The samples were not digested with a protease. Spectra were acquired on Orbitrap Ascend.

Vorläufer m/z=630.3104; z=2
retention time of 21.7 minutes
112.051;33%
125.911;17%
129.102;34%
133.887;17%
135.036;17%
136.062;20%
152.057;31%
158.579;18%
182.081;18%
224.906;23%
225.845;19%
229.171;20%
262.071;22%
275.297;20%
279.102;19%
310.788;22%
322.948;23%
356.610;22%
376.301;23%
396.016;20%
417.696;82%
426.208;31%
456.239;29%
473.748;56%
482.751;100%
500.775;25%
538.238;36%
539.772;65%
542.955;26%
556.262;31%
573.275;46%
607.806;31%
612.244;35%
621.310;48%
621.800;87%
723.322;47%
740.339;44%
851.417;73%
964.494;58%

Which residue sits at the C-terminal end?
Tyrosine, Y.

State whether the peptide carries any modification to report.
Nope.

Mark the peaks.
y1 at 182.081, b4 at 538.238, b6 at 723.322, b7 at 851.417, b7++ at 426.208, b8 at 964.494, b8++ at 482.751, b9++ at 539.772, y2-NH3 at 279.102, b7-NH3++ at 417.696, b8-H2O++ at 473.748, parent-H2O++ at 621.310, parent-NH3++ at 621.800

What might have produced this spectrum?
REHDANKINY
Confidence: 98%
Other candidates: n/a

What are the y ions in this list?
y1.

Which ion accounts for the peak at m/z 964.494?
m/z 964.494, ion b8, the first 8 residues (REHDANKI), charge 1+.

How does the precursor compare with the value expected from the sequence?
The m/z calculates to 630.3100, so the error is +0.6 ppm.